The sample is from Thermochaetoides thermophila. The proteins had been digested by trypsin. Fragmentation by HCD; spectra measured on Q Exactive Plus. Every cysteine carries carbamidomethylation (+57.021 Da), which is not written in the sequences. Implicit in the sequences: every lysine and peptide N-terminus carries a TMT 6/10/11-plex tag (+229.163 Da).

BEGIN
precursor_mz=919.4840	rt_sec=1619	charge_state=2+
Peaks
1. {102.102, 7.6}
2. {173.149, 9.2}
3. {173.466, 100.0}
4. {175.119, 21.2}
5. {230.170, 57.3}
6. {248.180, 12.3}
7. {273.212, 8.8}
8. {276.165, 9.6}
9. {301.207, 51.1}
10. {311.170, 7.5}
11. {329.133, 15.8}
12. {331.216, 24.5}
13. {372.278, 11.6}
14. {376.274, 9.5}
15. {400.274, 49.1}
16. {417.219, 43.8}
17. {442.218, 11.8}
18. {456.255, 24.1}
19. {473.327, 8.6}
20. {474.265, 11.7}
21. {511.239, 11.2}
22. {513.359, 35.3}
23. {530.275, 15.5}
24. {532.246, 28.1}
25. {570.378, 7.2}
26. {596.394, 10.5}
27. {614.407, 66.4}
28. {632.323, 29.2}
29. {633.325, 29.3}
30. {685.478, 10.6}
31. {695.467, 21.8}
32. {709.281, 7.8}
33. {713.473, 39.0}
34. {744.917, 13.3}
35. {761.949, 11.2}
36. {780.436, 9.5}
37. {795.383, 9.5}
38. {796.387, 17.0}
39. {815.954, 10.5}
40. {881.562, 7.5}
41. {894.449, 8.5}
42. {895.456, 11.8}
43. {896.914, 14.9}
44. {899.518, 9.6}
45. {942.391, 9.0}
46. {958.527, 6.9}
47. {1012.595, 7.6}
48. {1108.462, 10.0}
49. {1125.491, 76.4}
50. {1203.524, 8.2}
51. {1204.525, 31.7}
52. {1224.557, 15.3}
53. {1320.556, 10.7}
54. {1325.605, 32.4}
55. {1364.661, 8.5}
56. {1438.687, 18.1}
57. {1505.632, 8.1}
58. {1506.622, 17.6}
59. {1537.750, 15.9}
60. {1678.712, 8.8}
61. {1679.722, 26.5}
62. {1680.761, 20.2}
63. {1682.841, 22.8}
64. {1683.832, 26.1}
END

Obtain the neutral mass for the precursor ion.
It is 1836.953 Da, since (m/z − 1.00728) × 2 gives that value.

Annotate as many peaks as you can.
| m/z | ion |
|---|---|
| 175.119 | y(1) |
| 417.219 | y(3) |
| 532.246 | y(4) |
| 1125.491 | y(9) |
| 1224.557 | y(10) |
| 1325.605 | y(11) |
| 1438.687 | y(12) |
| 1537.750 | y(13) |
| 301.207 | b(1) |
| 400.274 | b(2) |
| 513.359 | b(3) |
| 614.407 | b(4) |
| 713.473 | b(5) |
| 881.562 | b(7) |
| 1108.462 | y(9)-17 |
| 596.394 | b(4)-18 |
| 695.467 | b(5)-18 |
| 273.212 | a(1) |
| 372.278 | a(2) |
| 685.478 | a(5) |
| 709.281 | PAYFN(deam)D internal |
| 230.170 | tag ion |

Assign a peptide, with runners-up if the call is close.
{"AVITVPAYFN(deam)DNQR": "95%"}

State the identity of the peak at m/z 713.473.
Ion: b(5). m/z: 713.473. Corresponds to the first 5 residues (AVITV), charge 1+.

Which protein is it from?
Ribosome-associated molecular chaperone SSB1 (SSB1, G0SCU5, Chaetomium thermophilum), residues 145 to 158.

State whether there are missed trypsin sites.
No site was missed.

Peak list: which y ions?
y1, y3, y4, y9, y10, y11, y12 and y13.